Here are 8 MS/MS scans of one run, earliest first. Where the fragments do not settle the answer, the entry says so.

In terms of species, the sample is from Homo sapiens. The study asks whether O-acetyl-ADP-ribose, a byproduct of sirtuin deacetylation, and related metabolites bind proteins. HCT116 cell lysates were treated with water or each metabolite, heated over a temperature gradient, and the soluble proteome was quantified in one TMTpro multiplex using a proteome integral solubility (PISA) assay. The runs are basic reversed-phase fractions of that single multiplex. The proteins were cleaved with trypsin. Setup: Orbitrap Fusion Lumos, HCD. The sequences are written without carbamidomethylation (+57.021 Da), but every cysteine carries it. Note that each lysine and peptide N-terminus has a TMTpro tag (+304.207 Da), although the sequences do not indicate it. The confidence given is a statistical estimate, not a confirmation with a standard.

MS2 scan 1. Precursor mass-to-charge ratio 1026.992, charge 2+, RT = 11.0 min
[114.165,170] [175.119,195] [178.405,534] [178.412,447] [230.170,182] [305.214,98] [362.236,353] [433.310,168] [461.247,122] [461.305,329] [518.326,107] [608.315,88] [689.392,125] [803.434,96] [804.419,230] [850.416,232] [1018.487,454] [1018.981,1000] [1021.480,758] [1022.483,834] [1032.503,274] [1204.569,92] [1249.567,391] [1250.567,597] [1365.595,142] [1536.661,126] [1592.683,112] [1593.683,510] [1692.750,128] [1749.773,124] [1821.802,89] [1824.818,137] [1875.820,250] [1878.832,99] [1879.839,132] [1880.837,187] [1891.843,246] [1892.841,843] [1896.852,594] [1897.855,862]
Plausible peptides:
1. GVGGNN(deam)GGNGNGGGAFSQAR, 70%
2. GVGGNNGGN(deam)GNGGGAFSQAR, 25%
Peak assignments (first sequence):
[114.165,170] [?] [175.119,195] [y(1)] [178.405,534] [?] [178.412,447] [?] [230.170,182] [?] [305.214,98] [tag ion] [362.236,353] [b(1)] [433.310,168] [a(2)] [461.247,122] [y(4)] [461.305,329] [b(2)] [518.326,107] [b(3)] [608.315,88] [y(5)] [689.392,125] [b(5)] [803.434,96] [?] [804.419,230] [b(6)] [850.416,232] [y(9)] [1018.487,454] [parent-NH3(2+)] [1018.981,1000] [parent-NH3(2+) M+1] [1021.480,758] [y(11)] [1022.483,834] [y(11) M+1] [1032.503,274] [b(9)] [1204.569,92] [?] [1249.567,391] [y(14)] [1250.567,597] [y(14) M+1] [1365.595,142] [?] [1536.661,126] [?] [1592.683,112] [y(18)] [1593.683,510] [?] [1692.750,128] [?] [1749.773,124] [?] [1821.802,89] [?] [1824.818,137] [?] [1875.820,250] [?] [1878.832,99] [?] [1879.839,132] [?] [1880.837,187] [?] [1891.843,246] [?] [1892.841,843] [?] [1896.852,594] [?] [1897.855,862] [?]

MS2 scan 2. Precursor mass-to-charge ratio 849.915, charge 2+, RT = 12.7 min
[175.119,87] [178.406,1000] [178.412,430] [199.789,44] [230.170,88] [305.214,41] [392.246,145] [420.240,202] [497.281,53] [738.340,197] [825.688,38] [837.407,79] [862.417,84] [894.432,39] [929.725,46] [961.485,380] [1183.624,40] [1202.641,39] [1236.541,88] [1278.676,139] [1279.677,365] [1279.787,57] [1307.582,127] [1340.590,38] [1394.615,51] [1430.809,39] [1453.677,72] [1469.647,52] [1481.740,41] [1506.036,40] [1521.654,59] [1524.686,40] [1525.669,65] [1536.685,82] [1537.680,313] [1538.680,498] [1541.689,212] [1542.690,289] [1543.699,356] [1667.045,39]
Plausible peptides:
1. SACDVGGCTGALAR, 99%
Peak assignments:
[175.119,87] [y(1)] [178.406,1000] [?] [178.412,430] [?] [199.789,44] [?] [230.170,88] [?] [305.214,41] [tag ion] [392.246,145] [b(1)] [420.240,202] [?] [497.281,53] [?] [738.340,197] [b(4)] [825.688,38] [?] [837.407,79] [b(5)] [862.417,84] [y(9)] [894.432,39] [b(6)] [929.725,46] [?] [961.485,380] [y(10)] [1183.624,40] [?] [1202.641,39] [?] [1236.541,88] [y(12)] [1278.676,139] [?] [1279.677,365] [?] [1279.787,57] [?] [1307.582,127] [y(13)] [1340.590,38] [b(11)] [1394.615,51] [?] [1430.809,39] [?] [1453.677,72] [b(12)] [1469.647,52] [?] [1481.740,41] [?] [1506.036,40] [?] [1521.654,59] [?] [1524.686,40] [?] [1525.669,65] [?] [1536.685,82] [?] [1537.680,313] [?] [1538.680,498] [?] [1541.689,212] [?] [1542.690,289] [?] [1543.699,356] [?] [1667.045,39] [?]

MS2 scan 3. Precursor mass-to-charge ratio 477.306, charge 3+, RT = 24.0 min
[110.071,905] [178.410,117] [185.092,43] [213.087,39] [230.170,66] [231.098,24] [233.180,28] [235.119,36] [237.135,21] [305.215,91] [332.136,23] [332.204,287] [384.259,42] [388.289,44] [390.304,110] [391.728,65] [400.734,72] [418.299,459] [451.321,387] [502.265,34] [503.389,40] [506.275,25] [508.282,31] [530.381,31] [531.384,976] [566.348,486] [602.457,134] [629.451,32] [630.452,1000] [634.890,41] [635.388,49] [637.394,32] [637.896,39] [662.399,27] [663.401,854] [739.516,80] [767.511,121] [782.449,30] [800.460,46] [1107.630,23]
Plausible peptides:
1. ILVHPDK, 99%
Peak assignments:
[110.071,905] [immonium H] [178.410,117] [?] [185.092,43] [internal PD-CO] [213.087,39] [internal PD] [230.170,66] [?] [231.098,24] [?] [233.180,28] [?] [235.119,36] [internal HP] [237.135,21] [internal VH] [305.215,91] [tag ion] [332.136,23] [?] [332.204,287] [y(3)(2+)] [384.259,42] [b(4)(2+)] [388.289,44] [?] [390.304,110] [a(1)] [391.728,65] [y(4)-H2O(2+)] [400.734,72] [y(4)(2+)] [418.299,459] [b(1)] [451.321,387] [y(1)] [502.265,34] [?] [503.389,40] [a(2)] [506.275,25] [?] [508.282,31] [?] [530.381,31] [?] [531.384,976] [b(2)] [566.348,486] [y(2)] [602.457,134] [a(3)] [629.451,32] [?] [630.452,1000] [b(3)] [634.890,41] [?] [635.388,49] [?] [637.394,32] [?] [637.896,39] [?] [662.399,27] [?] [663.401,854] [y(3)] [739.516,80] [a(4)] [767.511,121] [b(4)] [782.449,30] [y(4)-H2O] [800.460,46] [y(4)] [1107.630,23] [?]

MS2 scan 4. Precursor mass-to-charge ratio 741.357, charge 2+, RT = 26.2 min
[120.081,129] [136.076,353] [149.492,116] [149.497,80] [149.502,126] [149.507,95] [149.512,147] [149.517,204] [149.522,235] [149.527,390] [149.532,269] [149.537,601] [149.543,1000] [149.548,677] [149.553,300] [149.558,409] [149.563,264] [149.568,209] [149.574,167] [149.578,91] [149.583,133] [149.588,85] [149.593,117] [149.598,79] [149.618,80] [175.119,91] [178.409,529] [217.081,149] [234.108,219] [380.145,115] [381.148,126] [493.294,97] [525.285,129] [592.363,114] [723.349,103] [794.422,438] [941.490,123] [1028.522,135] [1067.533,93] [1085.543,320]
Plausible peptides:
1. TSVSDFSGYTN, 99%
Peak assignments:
[120.081,129] [immonium F] [136.076,353] [immonium Y] [149.492,116] [?] [149.497,80] [?] [149.502,126] [?] [149.507,95] [?] [149.512,147] [?] [149.517,204] [?] [149.522,235] [?] [149.527,390] [?] [149.532,269] [?] [149.537,601] [?] [149.543,1000] [?] [149.548,677] [?] [149.553,300] [?] [149.558,409] [?] [149.563,264] [?] [149.568,209] [?] [149.574,167] [?] [149.578,91] [?] [149.583,133] [?] [149.588,85] [?] [149.593,117] [?] [149.598,79] [?] [149.618,80] [?] [175.119,91] [?] [178.409,529] [?] [217.081,149] [y(2)-NH3] [234.108,219] [y(2)] [380.145,115] [y(3)-NH3] [381.148,126] [?] [493.294,97] [b(2)] [525.285,129] [?] [592.363,114] [b(3)] [723.349,103] [?] [794.422,438] [b(5)] [941.490,123] [b(6)] [1028.522,135] [b(7)] [1067.533,93] [b(8)-H2O] [1085.543,320] [b(8)]

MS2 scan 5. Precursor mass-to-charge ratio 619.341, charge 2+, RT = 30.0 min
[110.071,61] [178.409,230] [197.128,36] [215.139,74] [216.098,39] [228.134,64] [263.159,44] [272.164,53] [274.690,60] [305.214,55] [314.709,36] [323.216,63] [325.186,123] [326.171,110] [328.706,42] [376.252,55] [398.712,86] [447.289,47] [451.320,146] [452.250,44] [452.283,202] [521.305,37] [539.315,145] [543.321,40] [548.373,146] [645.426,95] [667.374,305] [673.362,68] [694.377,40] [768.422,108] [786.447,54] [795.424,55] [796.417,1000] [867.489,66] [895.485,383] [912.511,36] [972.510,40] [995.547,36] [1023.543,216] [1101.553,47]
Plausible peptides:
1. FSQEVQVP, 99%
Peak assignments:
[110.071,61] [?] [178.409,230] [?] [197.128,36] [y(2)-H2O] [215.139,74] [y(2)] [216.098,39] [internal SQ] [228.134,64] [internal VQ] [263.159,44] [?] [272.164,53] [?] [274.690,60] [?] [305.214,55] [tag ion] [314.709,36] [?] [323.216,63] [?] [325.186,123] [y(3)-H2O] [326.171,110] [y(3)-NH3] [328.706,42] [?] [376.252,55] [?] [398.712,86] [?] [447.289,47] [?] [451.320,146] [?] [452.250,44] [?] [452.283,202] [b(1)] [521.305,37] [b(2)-H2O] [539.315,145] [b(2)] [543.321,40] [?] [548.373,146] [?] [645.426,95] [?] [667.374,305] [b(3)] [673.362,68] [?] [694.377,40] [?] [768.422,108] [a(4)] [786.447,54] [?] [795.424,55] [?] [796.417,1000] [b(4)] [867.489,66] [a(5)] [895.485,383] [b(5)] [912.511,36] [?] [972.510,40] [?] [995.547,36] [a(6)] [1023.543,216] [b(6)] [1101.553,47] [?]

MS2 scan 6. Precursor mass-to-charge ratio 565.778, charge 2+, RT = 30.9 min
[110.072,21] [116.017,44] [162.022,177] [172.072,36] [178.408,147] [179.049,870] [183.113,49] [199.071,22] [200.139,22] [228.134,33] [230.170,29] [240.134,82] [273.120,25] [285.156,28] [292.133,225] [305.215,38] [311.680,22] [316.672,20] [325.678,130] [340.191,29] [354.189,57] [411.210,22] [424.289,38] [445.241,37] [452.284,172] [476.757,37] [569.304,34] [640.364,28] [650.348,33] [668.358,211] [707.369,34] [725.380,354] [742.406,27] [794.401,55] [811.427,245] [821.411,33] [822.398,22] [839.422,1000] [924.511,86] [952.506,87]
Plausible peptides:
1. FDTGNLC, 98%
Peak assignments:
[110.072,21] [?] [116.017,44] [?] [162.022,177] [?] [172.072,36] [internal GN] [178.408,147] [?] [179.049,870] [y(1)] [183.113,49] [?] [199.071,22] [?] [200.139,22] [internal NL-CO] [228.134,33] [internal NL] [230.170,29] [?] [240.134,82] [?] [273.120,25] [internal TGN] [285.156,28] [internal GNL] [292.133,225] [y(2)] [305.215,38] [tag ion] [311.680,22] [?] [316.672,20] [?] [325.678,130] [?] [340.191,29] [?] [354.189,57] [?] [411.210,22] [?] [424.289,38] [a(1)] [445.241,37] [?] [452.284,172] [b(1)] [476.757,37] [?] [569.304,34] [?] [640.364,28] [a(3)] [650.348,33] [b(3)-H2O] [668.358,211] [b(3)] [707.369,34] [b(4)-H2O] [725.380,354] [b(4)] [742.406,27] [?] [794.401,55] [?] [811.427,245] [a(5)] [821.411,33] [b(5)-H2O] [822.398,22] [b(5)-NH3] [839.422,1000] [b(5)] [924.511,86] [a(6)] [952.506,87] [b(6)]

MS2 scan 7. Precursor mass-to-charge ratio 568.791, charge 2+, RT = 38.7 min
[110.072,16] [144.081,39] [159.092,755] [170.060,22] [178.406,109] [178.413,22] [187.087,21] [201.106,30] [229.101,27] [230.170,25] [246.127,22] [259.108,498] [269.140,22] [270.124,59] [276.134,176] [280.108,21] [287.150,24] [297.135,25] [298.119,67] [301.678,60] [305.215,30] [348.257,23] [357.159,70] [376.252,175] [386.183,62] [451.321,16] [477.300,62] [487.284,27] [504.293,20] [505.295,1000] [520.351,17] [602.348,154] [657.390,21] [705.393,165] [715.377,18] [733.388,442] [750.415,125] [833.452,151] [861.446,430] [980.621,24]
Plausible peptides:
1. AEPMQWA, 95%
Peak assignments:
[110.072,16] [?] [144.081,39] [?] [159.092,755] [immonium W] [170.060,22] [?] [178.406,109] [?] [178.413,22] [?] [187.087,21] [?] [201.106,30] [internal PM-CO] [229.101,27] [internal PM] [230.170,25] [?] [246.127,22] [?] [259.108,498] [?] [269.140,22] [?] [270.124,59] [?] [276.134,176] [y(2)] [280.108,21] [?] [287.150,24] [?] [297.135,25] [?] [298.119,67] [?] [301.678,60] [?] [305.215,30] [tag ion] [348.257,23] [a(1)] [357.159,70] [internal PMQ] [376.252,175] [b(1)] [386.183,62] [y(3)-H2O] [451.321,16] [?] [477.300,62] [a(2)] [487.284,27] [b(2)-H2O] [504.293,20] [?] [505.295,1000] [b(2)] [520.351,17] [?] [602.348,154] [b(3)] [657.390,21] [?] [705.393,165] [a(4)] [715.377,18] [b(4)-H2O] [733.388,442] [b(4)] [750.415,125] [?] [833.452,151] [a(5)] [861.446,430] [b(5)] [980.621,24] [?]

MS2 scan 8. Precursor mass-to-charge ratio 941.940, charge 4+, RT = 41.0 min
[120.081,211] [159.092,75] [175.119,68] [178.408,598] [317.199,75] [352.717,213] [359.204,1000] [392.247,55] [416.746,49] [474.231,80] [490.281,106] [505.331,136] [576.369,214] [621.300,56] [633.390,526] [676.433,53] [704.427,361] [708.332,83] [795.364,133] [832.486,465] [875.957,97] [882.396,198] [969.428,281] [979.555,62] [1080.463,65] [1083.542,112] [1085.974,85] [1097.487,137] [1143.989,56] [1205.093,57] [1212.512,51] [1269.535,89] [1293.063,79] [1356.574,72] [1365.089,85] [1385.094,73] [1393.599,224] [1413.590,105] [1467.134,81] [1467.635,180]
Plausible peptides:
1. SLAGAQFGGSGLEDRPSSGSWGSGDQSSSSFDPSR, 99%
Peak assignments:
[120.081,211] [immonium F] [159.092,75] [immonium W] [175.119,68] [y(1)] [178.408,598] [?] [317.199,75] [?] [352.717,213] [?] [359.204,1000] [y(3)] [392.247,55] [b(1)] [416.746,49] [?] [474.231,80] [y(4)] [490.281,106] [?] [505.331,136] [b(2)] [576.369,214] [b(3)] [621.300,56] [y(5)] [633.390,526] [b(4)] [676.433,53] [a(5)] [704.427,361] [b(5)] [708.332,83] [y(6)] [795.364,133] [y(7)] [832.486,465] [b(6)] [875.957,97] [b(15)(2+)] [882.396,198] [y(8)] [969.428,281] [y(9)] [979.555,62] [b(7)] [1080.463,65] [y(10)-NH3] [1083.542,112] [b(20)(2+)] [1085.974,85] [y(21)(2+)] [1097.487,137] [y(10)] [1143.989,56] [?] [1205.093,57] [b(22)(2+)] [1212.512,51] [y(11)] [1269.535,89] [y(12)] [1293.063,79] [y(25)(2+)] [1356.574,72] [y(13)] [1365.089,85] [y(27)(2+)] [1385.094,73] [y(28)-NH3(2+)] [1393.599,224] [y(28)(2+)] [1413.590,105] [y(14)] [1467.134,81] [y(29)(2+)] [1467.635,180] [y(29)(2+) M+1]